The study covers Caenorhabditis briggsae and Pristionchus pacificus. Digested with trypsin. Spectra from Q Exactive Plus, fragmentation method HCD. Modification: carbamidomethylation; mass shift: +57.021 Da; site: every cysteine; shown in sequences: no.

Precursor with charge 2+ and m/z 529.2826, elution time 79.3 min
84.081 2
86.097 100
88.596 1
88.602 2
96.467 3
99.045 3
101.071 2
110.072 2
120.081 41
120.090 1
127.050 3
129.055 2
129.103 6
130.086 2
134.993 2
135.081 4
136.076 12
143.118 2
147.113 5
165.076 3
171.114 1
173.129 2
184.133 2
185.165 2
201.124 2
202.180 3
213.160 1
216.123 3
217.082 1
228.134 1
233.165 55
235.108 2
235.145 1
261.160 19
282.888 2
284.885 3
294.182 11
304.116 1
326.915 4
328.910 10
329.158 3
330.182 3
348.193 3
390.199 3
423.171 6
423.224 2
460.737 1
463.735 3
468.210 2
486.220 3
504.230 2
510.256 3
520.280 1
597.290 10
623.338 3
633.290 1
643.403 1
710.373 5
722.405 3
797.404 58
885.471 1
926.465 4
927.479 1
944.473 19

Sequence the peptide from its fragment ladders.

The neutral mass calculated from the precursor m/z 529.2826 and charge 2+ is 1056.551 Da.

y ladder (C-terminus first), start = water + proton (19.018):
y1 147.113: +128.095 = K
y2 294.182: +147.069 = F
y3 423.224: +129.042 = E
y4 510.256: +87.032 = S
y5 597.290: +87.034 = S
y6 710.373: +113.083 = L/I
y7 797.404: +87.031 = S
y8 944.473: +147.069 = F
What remains between the final y ion and the whole peptide (MH+)? 113.08 = L/I

Reading from the N-terminal end, the b series starts at a proton (1.007):
b2 261.160: +260.153 = a gap (could be F + L/I, in either order)
b3 348.193: +87.033 = S

The peptide in the match is IFSLSSEFK, at 1056.549 Da by calculation. The mass differences alone cannot distinguish L from I.

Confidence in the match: 0.99
Assigned peaks: [(84.081, "imm. K-NH3"), (86.097, "imm. L/I"), (120.081, "imm. F"), (129.103, "y1-H2O"), (130.086, "y1-NH3"), (147.113, "y1"), (173.129, "internal-SL-CO"), (201.124, "internal-SL"), (217.082, "internal-SE"), (233.165, "a2"), (235.108, "internal-FS"), (261.160, "b2"), (294.182, "y2"), (304.116, "internal-SSE"), (330.182, "b3-H2O"), (348.193, "b3"), (390.199, "y7-H2O²⁺"), (423.224, "y3"), (463.735, "y8-H2O²⁺"), (510.256, "y4"), (520.280, "prec-H2O²⁺"), (597.290, "y5"), (710.373, "y6"), (797.404, "y7"), (926.465, "y8-H2O"), (944.473, "y8")]